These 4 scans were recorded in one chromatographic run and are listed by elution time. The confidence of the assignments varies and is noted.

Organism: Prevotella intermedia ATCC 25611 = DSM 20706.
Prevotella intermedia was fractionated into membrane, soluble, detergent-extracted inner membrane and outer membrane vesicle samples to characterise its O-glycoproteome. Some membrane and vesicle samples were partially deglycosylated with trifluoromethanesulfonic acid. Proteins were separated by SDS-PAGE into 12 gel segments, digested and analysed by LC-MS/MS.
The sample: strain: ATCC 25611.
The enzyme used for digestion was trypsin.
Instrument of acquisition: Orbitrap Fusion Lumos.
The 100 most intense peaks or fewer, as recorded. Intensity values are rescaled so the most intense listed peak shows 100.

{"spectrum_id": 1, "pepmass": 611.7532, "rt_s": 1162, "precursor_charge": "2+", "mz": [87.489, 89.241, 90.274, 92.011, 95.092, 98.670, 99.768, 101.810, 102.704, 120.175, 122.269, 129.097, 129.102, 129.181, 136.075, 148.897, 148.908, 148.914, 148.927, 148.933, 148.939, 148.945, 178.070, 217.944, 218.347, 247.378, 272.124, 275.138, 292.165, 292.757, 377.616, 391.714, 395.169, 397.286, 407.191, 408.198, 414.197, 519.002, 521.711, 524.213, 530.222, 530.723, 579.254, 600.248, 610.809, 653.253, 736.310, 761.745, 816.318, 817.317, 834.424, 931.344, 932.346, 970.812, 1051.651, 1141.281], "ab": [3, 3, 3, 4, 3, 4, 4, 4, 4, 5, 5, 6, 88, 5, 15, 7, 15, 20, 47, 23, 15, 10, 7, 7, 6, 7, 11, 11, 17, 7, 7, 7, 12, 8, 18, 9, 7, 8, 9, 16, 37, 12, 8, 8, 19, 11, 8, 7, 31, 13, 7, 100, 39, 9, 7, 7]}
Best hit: YKDYEEGM(diox)R
Confidence: fairly high, 85%
Formula: C51H75N13O20S
Calculated monoisotopic mass: 1221.4972 Da
Peaks accounted for:
Imm-Y: 136.075
b2-NH3: 275.138
b2: 292.165
y3: 395.169
b3: 407.191
b3 M+1: 408.198
y8-NH3++: 521.711
y4: 524.213
y8++: 530.222
y8++ M+1: 530.723
y5: 653.253
y6: 816.318
y6 M+1: 817.317
y7: 931.344
y7 M+1: 932.346

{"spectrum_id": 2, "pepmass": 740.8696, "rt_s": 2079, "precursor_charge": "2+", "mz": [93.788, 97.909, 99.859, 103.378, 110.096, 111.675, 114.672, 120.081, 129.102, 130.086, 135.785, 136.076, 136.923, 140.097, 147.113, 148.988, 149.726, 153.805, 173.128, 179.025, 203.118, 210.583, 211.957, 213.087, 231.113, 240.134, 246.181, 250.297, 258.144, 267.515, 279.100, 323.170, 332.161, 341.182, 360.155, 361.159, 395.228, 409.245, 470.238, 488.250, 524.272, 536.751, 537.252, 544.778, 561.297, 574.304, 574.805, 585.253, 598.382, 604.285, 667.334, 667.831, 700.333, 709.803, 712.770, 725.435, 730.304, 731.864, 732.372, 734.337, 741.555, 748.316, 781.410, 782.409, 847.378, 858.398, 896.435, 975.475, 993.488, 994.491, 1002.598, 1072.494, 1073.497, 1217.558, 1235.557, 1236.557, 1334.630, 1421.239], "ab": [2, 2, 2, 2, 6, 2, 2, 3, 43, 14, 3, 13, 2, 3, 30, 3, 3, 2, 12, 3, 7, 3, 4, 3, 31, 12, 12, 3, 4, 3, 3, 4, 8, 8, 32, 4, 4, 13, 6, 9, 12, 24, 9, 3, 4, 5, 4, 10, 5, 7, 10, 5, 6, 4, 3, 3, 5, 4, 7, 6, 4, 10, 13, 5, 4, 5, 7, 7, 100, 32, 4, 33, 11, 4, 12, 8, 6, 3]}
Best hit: (+26)-FGEKPDGTVDYVK
Confidence: low, 45%
Peaks accounted for:
Imm-F: 120.081
y1-H2O: 129.102
y1-NH3: 130.086
Imm-Y: 136.076
y1: 147.113
a2: 203.118
int PD: 213.087
b2: 231.113
int EK-H2O: 240.134
y2: 246.181
int EK: 258.144
int DY: 279.100
a3: 332.161
int KPD: 341.182
b3: 360.155
b3 M+1: 361.159
y3: 409.245
b4-H2O: 470.238
b4: 488.250
y4: 524.272
b10++: 536.751
b10++ M+1: 537.252
y10++: 561.297
int PDGTVD: 585.253
b6: 700.333
p-H2O++: 731.864
p-H2O++ M+1: 732.372
y7: 781.410
y7 M+1: 782.409
b8: 858.398
y8: 896.435
y9-H2O: 975.475
y9: 993.488
y9 M+1: 994.491
b10: 1072.494
b10 M+1: 1073.497
b11-H2O: 1217.558
b11: 1235.557
b11 M+1: 1236.557
b12: 1334.630

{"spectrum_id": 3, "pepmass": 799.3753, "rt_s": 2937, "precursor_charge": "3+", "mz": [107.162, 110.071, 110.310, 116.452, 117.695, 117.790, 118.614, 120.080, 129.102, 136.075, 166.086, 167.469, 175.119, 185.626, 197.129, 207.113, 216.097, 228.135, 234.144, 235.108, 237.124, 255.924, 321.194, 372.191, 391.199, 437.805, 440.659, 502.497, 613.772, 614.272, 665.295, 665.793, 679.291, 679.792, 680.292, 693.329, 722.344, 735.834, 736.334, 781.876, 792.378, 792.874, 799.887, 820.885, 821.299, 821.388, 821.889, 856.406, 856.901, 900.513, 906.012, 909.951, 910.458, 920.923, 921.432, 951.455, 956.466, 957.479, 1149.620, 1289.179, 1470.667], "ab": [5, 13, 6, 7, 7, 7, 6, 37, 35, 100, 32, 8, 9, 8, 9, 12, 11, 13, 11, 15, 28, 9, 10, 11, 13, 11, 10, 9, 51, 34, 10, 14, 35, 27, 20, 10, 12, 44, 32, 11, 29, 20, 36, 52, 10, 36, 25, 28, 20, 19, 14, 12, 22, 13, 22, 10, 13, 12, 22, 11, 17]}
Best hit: FLHANHNYNDMLLGAEVGYAF
Confidence: fairly high, 90%
Formula: C110H154N28O31S
Calculated monoisotopic mass: 2395.1056 Da
Specificity: one end was not made by the enzyme
Peaks accounted for:
Imm-H: 110.071
Imm-F: 120.080
Imm-Y: 136.075
y1: 166.086
int YA-CO: 207.113
int YA: 235.108
y2: 237.124
int VGYA: 391.199
b10++: 613.772
b10++ M+1: 614.272
b11++: 679.291
b11++ M+1: 679.792
b11++ M+2: 680.292
b12++: 735.834
b12++ M+1: 736.334
b13++: 792.378
b13++ M+1: 792.874
b14++: 820.885
b14++ M+1: 821.388
b14++ M+2: 821.889
b15++: 856.406
b15++ M+1: 856.901
b16++: 920.923
b16++ M+1: 921.432
b12: 1470.667

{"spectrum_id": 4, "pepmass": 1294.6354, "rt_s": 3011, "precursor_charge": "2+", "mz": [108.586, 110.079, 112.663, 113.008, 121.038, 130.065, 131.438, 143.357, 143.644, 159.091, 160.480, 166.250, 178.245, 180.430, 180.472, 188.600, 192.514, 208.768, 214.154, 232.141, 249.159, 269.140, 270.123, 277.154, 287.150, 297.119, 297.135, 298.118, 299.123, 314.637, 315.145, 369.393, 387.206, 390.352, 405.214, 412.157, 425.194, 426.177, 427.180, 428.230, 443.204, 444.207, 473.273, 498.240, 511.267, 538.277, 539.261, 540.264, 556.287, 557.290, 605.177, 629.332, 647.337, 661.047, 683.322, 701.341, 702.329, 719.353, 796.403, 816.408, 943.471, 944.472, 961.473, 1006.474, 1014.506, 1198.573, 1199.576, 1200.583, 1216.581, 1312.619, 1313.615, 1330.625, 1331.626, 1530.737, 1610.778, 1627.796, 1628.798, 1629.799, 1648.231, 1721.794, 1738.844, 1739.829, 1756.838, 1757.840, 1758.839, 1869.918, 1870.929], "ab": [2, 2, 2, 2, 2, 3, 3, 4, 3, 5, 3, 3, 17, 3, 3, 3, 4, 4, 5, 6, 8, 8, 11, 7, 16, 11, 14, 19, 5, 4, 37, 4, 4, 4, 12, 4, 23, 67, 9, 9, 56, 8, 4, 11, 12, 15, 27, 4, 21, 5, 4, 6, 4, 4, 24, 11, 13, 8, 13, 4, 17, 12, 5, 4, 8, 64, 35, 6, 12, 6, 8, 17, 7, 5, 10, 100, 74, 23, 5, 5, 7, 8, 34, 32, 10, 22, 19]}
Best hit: QWQIYIEPSINW(ox)AFLGQHEGR
Confidence: fairly high, 90%
Formula: C120H170N32O33
Calculated monoisotopic mass: 2587.2608 Da
Peaks accounted for:
Imm-W: 159.091
y2: 232.141
int IY-CO: 249.159
int IY: 277.154
a2: 287.150
b2-H2O: 297.135
b2-NH3: 298.118
b2-NH3 M+1: 299.123
b2: 315.145
int QIY: 405.214
b3-H2O: 425.194
b3-NH3: 426.177
b3-NH3 M+1: 427.180
int WQI: 428.230
b3: 443.204
b3 M+1: 444.207
y4: 498.240
b4-H2O: 538.277
b4-NH3: 539.261
b4-NH3 M+1: 540.264
b4: 556.287
b4 M+1: 557.290
y6: 683.322
b5-H2O: 701.341
b5-NH3: 702.329
b5: 719.353
y7: 796.403
y8: 943.471
y8 M+1: 944.472
b7: 961.473
y9: 1014.506
y10-H2O: 1198.573
y10-H2O M+1: 1199.576
y10-H2O M+2: 1200.583
y10: 1216.581
y11-H2O: 1312.619
y11-NH3: 1313.615
y11: 1330.625
y11 M+1: 1331.626
y13: 1530.737
y14-NH3: 1610.778
y14: 1627.796
y14 M+1: 1628.798
y14 M+2: 1629.799
y15-H2O: 1738.844
y15: 1756.838
y15 M+1: 1757.840
y15 M+2: 1758.839
y16: 1869.918
y16 M+1: 1870.929